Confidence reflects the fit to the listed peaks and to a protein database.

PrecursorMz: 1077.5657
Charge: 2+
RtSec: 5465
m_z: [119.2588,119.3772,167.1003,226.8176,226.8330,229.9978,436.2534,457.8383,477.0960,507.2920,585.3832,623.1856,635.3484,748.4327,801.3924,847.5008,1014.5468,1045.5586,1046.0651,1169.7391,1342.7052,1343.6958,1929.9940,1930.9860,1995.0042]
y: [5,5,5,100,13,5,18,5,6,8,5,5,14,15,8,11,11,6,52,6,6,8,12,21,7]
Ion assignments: b1 +(tmtpro)-M (436.2534), b2 +A (507.2920), b3 +Q (635.3484), b4 +L (748.4327), b5 +V (847.5008), y7-CH4SO (801.3924), y12-CH4SO (1342.7052)
Suggested sequence: (tmtpro)-MAQLVTELVPTMDM(ox)VR
Certainty: toss-up
Lower-ranked matches: (tmtpro)-MAQLVTELVPTM(ox)DMVR (long shot)
These differ only in where the modification sits.

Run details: Proteolysis: trypsin. Instrument used: Orbitrap Fusion Lumos.